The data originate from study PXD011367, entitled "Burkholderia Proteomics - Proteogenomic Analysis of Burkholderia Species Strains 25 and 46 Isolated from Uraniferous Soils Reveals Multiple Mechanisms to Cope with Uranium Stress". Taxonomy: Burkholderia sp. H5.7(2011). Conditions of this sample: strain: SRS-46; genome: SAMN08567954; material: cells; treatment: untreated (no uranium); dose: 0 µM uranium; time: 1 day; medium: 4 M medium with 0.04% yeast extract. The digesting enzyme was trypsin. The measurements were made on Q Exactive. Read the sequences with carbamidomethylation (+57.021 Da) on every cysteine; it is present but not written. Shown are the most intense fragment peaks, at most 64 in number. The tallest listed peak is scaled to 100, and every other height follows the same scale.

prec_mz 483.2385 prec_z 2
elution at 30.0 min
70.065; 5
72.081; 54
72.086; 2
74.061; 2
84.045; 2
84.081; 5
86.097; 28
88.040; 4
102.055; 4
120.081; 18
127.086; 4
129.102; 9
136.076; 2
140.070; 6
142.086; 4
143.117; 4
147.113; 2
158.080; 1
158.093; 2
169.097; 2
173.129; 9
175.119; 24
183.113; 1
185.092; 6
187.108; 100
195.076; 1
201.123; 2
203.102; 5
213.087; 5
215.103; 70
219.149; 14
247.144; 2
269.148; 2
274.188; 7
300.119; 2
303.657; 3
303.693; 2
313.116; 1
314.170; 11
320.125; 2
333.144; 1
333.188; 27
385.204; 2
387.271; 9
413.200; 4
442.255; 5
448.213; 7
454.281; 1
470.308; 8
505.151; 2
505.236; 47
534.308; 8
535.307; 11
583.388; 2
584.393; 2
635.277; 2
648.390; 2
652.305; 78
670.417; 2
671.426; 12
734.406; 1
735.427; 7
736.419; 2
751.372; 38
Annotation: 175.119: y1 | 333.188: y3 | 448.213: y4 | 505.236: y5 | 652.305: y6 | 751.372: y7 | 215.103: b2 | 314.170: b3 | 158.093: y1-NH3 | 635.277: y6-NH3 | 88.040: a1 | 187.108: a2 | 219.149: int(VF-CO) | 247.144: int(VF) | 320.125: int(FGD) | 72.081: Imm-V | 120.081: Imm-F
Proposed peptide: DVVFGDSAR (prob. 99%)
Modifications: none
Monoisotopic mass: 964.4614 Da
Precursor mass error: +1.1 ppm
Intensity explained: 71%
Bonds covered: 6 of 8
Measured neutral mass: 964.462 Da
Order not shown by the fragments: D1-V2, S7-A8